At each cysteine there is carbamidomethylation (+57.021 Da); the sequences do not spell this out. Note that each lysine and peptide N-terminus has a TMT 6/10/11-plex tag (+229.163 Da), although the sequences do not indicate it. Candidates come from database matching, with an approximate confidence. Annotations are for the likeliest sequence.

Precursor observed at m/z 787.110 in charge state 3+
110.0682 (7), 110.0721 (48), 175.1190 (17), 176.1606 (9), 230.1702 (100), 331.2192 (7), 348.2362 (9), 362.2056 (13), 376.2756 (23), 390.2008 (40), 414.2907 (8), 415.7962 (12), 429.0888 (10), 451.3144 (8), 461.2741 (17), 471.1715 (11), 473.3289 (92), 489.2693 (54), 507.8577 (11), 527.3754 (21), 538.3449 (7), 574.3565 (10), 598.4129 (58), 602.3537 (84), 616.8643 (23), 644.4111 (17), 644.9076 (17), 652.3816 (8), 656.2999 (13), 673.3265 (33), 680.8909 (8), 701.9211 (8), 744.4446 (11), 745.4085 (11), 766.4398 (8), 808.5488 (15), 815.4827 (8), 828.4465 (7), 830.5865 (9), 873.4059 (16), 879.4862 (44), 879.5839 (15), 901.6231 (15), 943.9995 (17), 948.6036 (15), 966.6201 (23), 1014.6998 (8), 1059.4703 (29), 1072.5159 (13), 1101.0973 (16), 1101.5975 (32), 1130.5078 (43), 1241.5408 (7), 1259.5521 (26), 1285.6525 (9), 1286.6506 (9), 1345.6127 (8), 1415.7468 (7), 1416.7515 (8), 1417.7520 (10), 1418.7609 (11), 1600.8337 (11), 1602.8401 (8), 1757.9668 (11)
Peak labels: {"y1+ +K": 376.2756, "y2+ +P": 473.3289, "y3+ +K": 830.5865, "y3++": 415.7962, "y4+ +A": 901.6231, "y4++": 451.3144, "y5+ +L": 1014.6998, "y5++": 507.8577, "y8++ +SGE": 644.4111, "y9++ +D": 701.9211, "y10++ +E": 766.4398, "y12+ +PE": 1757.9668, "y12++": 879.4862, "b1+ +C": 390.2008, "b2+ +V": 489.2693, "b3+ +L": 602.3537, "b5+ +PE": 828.4465, "b7+ +ED": 1072.5159, "b10+ +SGE": 1345.6127, "b13++ +LAK": 943.9995, "a1+": 362.2056, "a2+": 461.2741, "a3+": 574.3565, "int PEED": 471.1715, "cleaved tag": 230.1702, "y8++ 13C": 644.9076}
Sequences that fit: {"CVLPEEDSGELAKPK": "firm"}
Modifications: only the fixed ones | Elemental formula: C95[13C]12H178N21[15N]3O32S | Explained intensity: 51% | Bond coverage: 11 of 14 | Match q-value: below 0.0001 | Protein match: Serine-threonine kinase receptor-associated protein (Strap, Q5XIG8) | Position in protein: 305-319 | Species: Rattus norvegicus | Residues whose order the peaks leave open: P4-E5, S8-E10

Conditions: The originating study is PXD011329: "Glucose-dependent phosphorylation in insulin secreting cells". This one is from Rattus norvegicus. Conditions of this sample: strain: INS-1E; material: cell lysate; medium: Krebs-Ringer bicarbonate HEPES buffer; multiplexed conditions: high glucose 16.7 mM and low glucose 2.5 mM at 5, 30 and 60 min. Enzyme used for proteolysis: trypsin. Instrument | LTQ Orbitrap Elite.